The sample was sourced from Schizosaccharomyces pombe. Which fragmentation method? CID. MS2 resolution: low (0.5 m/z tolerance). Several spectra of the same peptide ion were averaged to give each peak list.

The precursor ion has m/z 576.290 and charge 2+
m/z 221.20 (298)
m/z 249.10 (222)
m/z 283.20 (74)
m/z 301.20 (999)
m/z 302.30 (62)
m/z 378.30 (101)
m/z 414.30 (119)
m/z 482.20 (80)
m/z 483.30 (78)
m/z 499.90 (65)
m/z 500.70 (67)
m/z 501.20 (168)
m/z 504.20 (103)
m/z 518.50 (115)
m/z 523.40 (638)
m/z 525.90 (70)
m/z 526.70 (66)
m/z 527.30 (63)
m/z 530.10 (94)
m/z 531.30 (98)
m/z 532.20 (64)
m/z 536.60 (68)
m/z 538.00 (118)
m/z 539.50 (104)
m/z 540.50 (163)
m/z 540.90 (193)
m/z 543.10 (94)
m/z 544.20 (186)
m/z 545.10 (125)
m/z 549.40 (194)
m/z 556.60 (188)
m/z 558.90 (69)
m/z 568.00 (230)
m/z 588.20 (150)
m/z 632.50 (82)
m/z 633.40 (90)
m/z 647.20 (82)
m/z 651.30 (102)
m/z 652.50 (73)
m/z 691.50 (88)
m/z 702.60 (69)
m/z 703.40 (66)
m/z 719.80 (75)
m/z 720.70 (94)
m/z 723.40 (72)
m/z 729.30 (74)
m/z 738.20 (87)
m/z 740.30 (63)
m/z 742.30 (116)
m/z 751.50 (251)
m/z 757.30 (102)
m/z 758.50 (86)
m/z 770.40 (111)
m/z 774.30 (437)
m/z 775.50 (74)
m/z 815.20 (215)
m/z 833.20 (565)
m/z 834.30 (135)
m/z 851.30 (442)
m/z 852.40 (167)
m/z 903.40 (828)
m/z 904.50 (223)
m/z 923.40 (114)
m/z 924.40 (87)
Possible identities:
* TFEWSSIPGK - confident
Modifications: none
Calculated mass: 1150.5659 Da
Bond coverage: 7 of 9
Protein match: ER membrane protein complex subunit 1 (emc1, O13981)
Species: Schizosaccharomyces pombe
Peaks accounted for: 249.10 [b2], 283.20 [y3-H2O], 301.20 [y3], 414.30 [y4], 501.20 [y5], 525.90 [y9++], 588.20 [y6], 651.30 [b5], 738.20 [b6], 757.30 [y7-NH3], 774.30 [y7], 851.30 [b7], 852.40 [b7 M+1], 903.40 [y8], 904.50 [y8 M+1]